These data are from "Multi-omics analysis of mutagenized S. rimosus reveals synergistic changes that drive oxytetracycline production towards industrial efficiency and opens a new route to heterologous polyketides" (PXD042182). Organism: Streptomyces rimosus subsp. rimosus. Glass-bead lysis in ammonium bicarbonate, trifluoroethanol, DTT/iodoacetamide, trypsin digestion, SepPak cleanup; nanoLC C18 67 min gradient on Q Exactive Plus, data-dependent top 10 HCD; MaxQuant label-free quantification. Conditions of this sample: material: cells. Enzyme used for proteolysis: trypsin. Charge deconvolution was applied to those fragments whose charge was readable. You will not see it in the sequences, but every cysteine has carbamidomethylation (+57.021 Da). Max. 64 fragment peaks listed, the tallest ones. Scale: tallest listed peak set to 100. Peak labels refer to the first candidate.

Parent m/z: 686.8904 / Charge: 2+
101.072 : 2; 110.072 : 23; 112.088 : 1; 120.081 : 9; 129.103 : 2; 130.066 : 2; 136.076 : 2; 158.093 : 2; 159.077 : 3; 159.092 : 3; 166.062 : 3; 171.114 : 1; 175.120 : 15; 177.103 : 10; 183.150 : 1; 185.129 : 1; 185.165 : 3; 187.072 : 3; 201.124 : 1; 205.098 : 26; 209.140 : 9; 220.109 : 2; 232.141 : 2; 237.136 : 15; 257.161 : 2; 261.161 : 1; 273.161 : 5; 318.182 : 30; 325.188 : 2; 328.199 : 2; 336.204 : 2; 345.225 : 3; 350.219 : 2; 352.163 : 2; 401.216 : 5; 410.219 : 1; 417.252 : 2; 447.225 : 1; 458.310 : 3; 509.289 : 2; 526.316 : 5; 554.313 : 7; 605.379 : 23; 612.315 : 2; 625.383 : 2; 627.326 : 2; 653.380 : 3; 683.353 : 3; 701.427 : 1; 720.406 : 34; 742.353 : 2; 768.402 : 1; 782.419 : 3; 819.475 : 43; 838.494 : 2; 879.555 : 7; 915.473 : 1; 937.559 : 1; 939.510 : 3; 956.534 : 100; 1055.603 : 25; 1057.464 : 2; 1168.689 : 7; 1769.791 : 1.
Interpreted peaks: 175.12 = y1; 345.23 = y3; 458.31 = y4; 605.38 = y5; 720.41 = y6; 819.48 = y7; 956.53 = y8; 1055.60 = y9; 1168.69 = y10; 205.10 = b2; 318.18 = b3; 417.25 = b4; 554.31 = b5; 653.38 = b6; 768.40 = b7; 915.47 = b8; 158.09 = y1-NH3; 257.16 = y2-NH3; 328.20 = y3-NH3; 939.51 = y8-NH3; 177.10 = a2; 526.32 = a5; 625.38 = a6; 171.11 = internal AV; 185.13 = internal LA; 209.14 = internal VH-CO; 237.14 = internal VH; 261.16 = internal FL; 336.20 = internal VHV; 350.22 = internal LVH; 352.16 = internal HVD; 447.23 = internal DFLA; 110.07 = imm. H; 112.09 = imm. R-NH3; 120.08 = imm. F
Putative peptide: GFLVHVDFLAVR [confident]
Chemical formula: C66H101N17O15 | Mass error: -0.0 ppm | Bonds covered: 9 of 11 | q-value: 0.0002 | Protein: Large ribosomal subunit protein bL25 (rplY, A0ABY3Z4S0) | Neutral mass: 1371.766 Da | Residues the ladder does not order: G1-F2, A10-V11